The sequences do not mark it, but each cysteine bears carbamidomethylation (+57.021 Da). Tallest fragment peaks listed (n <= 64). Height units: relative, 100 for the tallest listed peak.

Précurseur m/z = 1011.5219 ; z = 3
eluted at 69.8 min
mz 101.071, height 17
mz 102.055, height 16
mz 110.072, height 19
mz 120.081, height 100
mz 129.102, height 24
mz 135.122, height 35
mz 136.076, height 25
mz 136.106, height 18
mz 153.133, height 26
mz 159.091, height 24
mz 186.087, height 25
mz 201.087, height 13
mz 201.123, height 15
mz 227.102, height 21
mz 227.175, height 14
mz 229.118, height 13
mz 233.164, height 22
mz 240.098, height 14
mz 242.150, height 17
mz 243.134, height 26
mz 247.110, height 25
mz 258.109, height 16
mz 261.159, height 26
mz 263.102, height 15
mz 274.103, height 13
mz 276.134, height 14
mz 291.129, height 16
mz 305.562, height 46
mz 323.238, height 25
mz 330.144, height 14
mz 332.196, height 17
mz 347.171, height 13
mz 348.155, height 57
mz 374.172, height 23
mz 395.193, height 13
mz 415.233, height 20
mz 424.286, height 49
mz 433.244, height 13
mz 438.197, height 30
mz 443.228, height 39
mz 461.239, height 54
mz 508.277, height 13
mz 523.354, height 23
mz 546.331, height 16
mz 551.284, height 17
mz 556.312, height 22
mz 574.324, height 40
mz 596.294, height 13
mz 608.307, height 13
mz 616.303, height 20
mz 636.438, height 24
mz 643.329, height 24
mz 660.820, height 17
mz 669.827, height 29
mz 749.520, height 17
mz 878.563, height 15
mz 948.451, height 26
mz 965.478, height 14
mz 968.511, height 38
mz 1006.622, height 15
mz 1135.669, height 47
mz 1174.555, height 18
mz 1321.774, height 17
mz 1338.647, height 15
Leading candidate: QFAPIHAEAPEFIEMSVEQEILVTGIK(+6.02) (probable)
Formula: C132[13C]6H216N32O42S
Share of listed intensity explained: 44%
Bond coverage: 15 of 26
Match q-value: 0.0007
Organism: Mus musculus
Neutral mass: 3031.544 Da
Order not fixed by the main ion series: Q1-F2, P4-A9, P10-E11, I13-M15, S16-V17, G25-I26
Assignments: immonium F 120.081, y4+ 424.286, y10+ 1135.669, y1-H2O+ 135.122, b12++ 669.827, y1+ 153.133, b9-NH3+ 948.451, y3+ 323.238, y6+ 636.438, internal PEF 374.172, y5+ 523.354, immonium H 110.072, y1-NH3+ 136.106, b11-NH3+ 1174.555, b12-H2O++ 660.820, y12+ 1321.774, y7+ 749.520, a1+ 101.071, immonium E 102.055, y8+ 878.563, y9+ 1006.622, b12+ 1338.647, b3-NH3+ 330.144, b2+ 276.134, b9+ 965.478, b3+ 347.171, b11++ 596.294

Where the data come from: Species of origin: Mus musculus. Male mice were fed a heavy-lysine SILAC diet for 3-week pulses at different ages (weaning to 7 weeks, with or without a 3-week light chase; 12–15 weeks; 42–45 weeks). The study measured new protein incorporation into cartilage, bone, skin and plasma to follow proteome turnover during skeletal growth and ageing. Sample details: treatment: pulsed SILAC heavy lysine diet. Peptides were generated by digestion with trypsin. Method used for fragmentation: HCD.